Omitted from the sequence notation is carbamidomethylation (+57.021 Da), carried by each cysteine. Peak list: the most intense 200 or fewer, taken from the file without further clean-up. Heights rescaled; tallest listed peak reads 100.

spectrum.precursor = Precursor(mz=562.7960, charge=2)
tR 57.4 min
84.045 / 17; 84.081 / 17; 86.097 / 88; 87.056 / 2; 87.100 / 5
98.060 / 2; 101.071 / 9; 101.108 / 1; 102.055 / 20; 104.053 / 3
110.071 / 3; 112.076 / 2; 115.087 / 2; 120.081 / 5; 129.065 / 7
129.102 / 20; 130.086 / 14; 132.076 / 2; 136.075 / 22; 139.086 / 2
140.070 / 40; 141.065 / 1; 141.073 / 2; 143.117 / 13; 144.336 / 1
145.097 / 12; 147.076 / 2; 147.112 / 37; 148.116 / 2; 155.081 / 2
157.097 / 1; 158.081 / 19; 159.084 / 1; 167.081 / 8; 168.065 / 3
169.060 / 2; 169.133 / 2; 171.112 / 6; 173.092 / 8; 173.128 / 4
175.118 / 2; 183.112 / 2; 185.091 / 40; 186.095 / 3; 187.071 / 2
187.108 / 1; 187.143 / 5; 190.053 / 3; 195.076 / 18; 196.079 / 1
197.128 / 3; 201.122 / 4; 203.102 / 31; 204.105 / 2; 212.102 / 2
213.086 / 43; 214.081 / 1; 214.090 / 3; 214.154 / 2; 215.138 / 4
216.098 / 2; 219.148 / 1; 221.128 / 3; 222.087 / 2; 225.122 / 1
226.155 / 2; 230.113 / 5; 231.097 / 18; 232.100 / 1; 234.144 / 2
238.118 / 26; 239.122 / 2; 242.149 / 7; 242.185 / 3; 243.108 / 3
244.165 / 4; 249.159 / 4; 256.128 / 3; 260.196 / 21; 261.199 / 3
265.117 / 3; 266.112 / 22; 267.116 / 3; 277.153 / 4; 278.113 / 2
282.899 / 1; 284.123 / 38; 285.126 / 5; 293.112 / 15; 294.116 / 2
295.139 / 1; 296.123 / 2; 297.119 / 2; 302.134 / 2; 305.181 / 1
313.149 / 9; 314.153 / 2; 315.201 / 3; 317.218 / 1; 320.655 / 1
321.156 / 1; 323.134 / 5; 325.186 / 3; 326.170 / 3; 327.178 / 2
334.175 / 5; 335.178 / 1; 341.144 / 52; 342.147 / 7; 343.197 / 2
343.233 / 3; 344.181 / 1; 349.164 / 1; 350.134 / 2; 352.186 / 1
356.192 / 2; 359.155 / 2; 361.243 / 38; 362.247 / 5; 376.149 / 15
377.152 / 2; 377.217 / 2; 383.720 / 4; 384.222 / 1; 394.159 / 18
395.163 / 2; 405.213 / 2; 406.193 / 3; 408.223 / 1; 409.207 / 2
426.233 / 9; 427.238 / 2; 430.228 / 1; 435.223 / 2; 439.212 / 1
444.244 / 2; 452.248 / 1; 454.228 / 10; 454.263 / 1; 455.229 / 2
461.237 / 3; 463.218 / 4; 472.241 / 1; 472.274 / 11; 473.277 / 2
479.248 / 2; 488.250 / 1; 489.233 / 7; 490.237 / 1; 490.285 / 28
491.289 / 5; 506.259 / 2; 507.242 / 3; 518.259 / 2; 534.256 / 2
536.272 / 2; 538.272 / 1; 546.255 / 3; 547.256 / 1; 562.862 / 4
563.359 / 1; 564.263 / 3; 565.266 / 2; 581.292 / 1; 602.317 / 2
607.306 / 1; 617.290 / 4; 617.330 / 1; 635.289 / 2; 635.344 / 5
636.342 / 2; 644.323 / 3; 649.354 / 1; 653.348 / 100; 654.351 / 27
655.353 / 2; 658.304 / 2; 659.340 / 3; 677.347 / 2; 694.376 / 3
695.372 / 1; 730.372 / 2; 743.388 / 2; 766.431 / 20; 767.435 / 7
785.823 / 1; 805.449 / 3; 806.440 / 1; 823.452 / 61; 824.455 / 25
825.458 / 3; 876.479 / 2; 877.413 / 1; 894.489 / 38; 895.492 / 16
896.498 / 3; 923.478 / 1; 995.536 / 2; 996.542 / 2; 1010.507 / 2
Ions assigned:
147.112  y1 +K
260.196  y2 +L
361.243  y3 +T
490.285  y4 +E
653.348  y5 +Y
327.178  y5++
766.431  y6 +L
383.720  y6++
823.452  y7 +G
894.489  y8 +A
995.536  y9 +T
231.097  b2 +ET
302.134  b3 +A
359.155  b4 +G
472.241  b5 +L
129.102  y1-H2O
130.086  y1-NH3
242.185  y2-H2O
343.233  y3-H2O
472.274  y4-H2O
805.449  y7-H2O
876.479  y8-H2O
213.086  b2-H2O
284.123  b3-H2O
341.144  b4-H2O
454.228  b5-H2O
617.290  b6-H2O
102.055  a1
203.102  a2
444.244  a5
101.071  internal AG-CO
129.065  internal AG
143.117  internal GL-CO
145.097  internal TA-CO
155.081  internal TA-H2O
171.112  internal GL
173.092  internal TA
187.143  internal TL-CO
197.128  internal TL-H2O
212.102  internal TAG-H2O
215.138  internal TL
230.113  internal TAG
242.149  internal AGL
249.159  internal LY-CO
265.117  internal YE-CO
277.153  internal LY
293.112  internal YE
326.170  internal ETL-H2O
334.175  internal GLY
343.197  internal TAGL
344.181  internal ETL
376.149  internal YET-H2O
394.159  internal YET
405.213  internal AGLY
406.193  internal LYE
463.218  internal GLYE
507.242  internal LYET
84.045  imm E-H2O
84.081  imm K-NH3
86.097  imm L/I
101.108  imm K
136.075  imm Y
87.100  imm L/I 13C
148.116  y1 13C
204.105  a2 13C
214.090  b2-H2O 13C
232.100  b2 13C
261.199  y2 13C
285.126  b3-H2O 13C
294.116  internal YE 13C
335.178  internal GLY 13C
342.147  b4-H2O 13C
362.247  y3 13C
377.152  internal YET-H2O 13C
384.222  y6++ 13C
395.163  internal YET 13C
455.229  b5-H2O 13C
473.277  y4-H2O 13C
491.289  y4 13C
654.351  y5 13C
655.353  y5 13C2
767.435  y6 13C
824.455  y7 13C
825.458  y7 13C2
895.492  y8 13C
896.498  y8 13C2
996.542  y9 13C
Best match: ETAGLYETLK [0.99]
Formula: C50H81N11O18
Calculated monoisotopic mass: 1123.5761 Da
Mass error: +1.2 ppm
Backbone bonds with an ion: 9 of 9
Protein match: 26S proteasome non-ATPase regulatory subunit 8 (PSMD8, A0A671XM59)
Protein positions: 5-14
Neutral mass: 1123.577 Da
Residues whose order the peaks leave open: none

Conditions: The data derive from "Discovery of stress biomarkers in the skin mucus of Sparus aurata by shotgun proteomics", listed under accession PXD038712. Biological source: Sparus aurata. Recorded for this sample: material: skin mucus; treatment: hypoxia. Digestion protease: trypsin. Note that the instrument was Q Exactive.